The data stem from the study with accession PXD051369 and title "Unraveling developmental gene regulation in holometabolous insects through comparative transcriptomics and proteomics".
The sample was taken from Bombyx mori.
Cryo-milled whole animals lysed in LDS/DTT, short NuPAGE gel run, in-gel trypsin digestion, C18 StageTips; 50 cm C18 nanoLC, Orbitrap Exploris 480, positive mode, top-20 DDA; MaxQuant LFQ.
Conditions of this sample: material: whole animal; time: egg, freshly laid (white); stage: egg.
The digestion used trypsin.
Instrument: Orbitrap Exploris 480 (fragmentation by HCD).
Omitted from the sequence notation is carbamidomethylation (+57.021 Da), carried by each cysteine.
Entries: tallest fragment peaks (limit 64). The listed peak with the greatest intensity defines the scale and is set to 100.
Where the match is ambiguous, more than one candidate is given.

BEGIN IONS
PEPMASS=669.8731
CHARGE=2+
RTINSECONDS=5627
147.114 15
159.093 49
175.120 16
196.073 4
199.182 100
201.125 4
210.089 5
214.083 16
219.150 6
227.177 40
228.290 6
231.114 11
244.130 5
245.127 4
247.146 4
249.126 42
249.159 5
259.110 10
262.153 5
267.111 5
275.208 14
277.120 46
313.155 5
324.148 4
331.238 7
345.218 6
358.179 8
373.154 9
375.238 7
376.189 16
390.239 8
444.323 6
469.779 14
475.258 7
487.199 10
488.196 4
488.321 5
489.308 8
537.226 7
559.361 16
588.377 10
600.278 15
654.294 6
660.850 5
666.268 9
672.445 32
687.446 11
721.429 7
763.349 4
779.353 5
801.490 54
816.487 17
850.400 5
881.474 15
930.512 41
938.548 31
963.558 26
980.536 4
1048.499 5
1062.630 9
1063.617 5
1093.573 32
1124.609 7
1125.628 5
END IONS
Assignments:
ion	m/z
y1	147.114
y2	275.208
y3	390.239
y4	489.308
y5	588.377
y6	687.446
y7	816.487
y8	963.558
y9	1062.630
b2	277.120
b3	376.189
b2-H2O	259.110
b3-H2O	358.179
a2	249.126
int VFEV	475.258
First choice: EFVFEVVVDKK
ID confidence: very strong
Close rivals: nothing close
Chemical formula: C64H99N13O18 | Theoretical neutral mass: 1337.7231 Da | Bond coverage: 9 of 10 | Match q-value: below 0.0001 | Neutral mass: 1337.732 Da | Residues whose order the peaks leave open: E1-F2